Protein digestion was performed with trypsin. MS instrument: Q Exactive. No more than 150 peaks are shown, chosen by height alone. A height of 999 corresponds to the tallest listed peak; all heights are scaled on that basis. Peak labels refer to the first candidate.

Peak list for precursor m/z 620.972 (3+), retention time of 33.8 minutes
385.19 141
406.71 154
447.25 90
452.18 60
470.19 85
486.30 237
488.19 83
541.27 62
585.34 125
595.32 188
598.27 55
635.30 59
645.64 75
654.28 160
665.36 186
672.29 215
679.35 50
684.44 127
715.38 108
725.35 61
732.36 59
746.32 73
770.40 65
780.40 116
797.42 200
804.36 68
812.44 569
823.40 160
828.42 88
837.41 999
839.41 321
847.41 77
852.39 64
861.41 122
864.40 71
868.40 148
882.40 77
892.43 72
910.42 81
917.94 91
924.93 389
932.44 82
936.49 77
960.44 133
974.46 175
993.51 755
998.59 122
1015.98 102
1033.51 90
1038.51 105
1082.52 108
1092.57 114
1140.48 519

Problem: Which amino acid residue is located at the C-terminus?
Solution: Lysine, K.

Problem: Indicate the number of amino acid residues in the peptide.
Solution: Residues: 19.

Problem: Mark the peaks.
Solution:
  447.25 y4
  665.36 y6 +AF
  780.40 y7 +D
  837.41 y8 +G
  936.49 y9 +V
  993.51 y10 +G
  1092.57 y11 +V
  595.32 y12++ +P
  488.19 b5
  672.29 b7 +PS
  868.40 b9 +PV
  470.19 b5-H2O
  654.28 b7-H2O

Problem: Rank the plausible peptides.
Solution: EAEASPSPVGVGDAFSNVK
Assignment confidence: 0.99
Other candidates: n/a

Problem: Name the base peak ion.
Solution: The annotation at m/z 837.41 is y8, which stands for the last 8 residues (GDAFSNVK), charge 1+.

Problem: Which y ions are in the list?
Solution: y4, y6, y7, y8, y9, y10, y11 and y12.

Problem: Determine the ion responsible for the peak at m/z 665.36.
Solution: What appears at m/z 665.36 is y6, namely the last 6 residues (AFSNVK), charge 1+.

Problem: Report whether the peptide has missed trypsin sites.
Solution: No site was missed.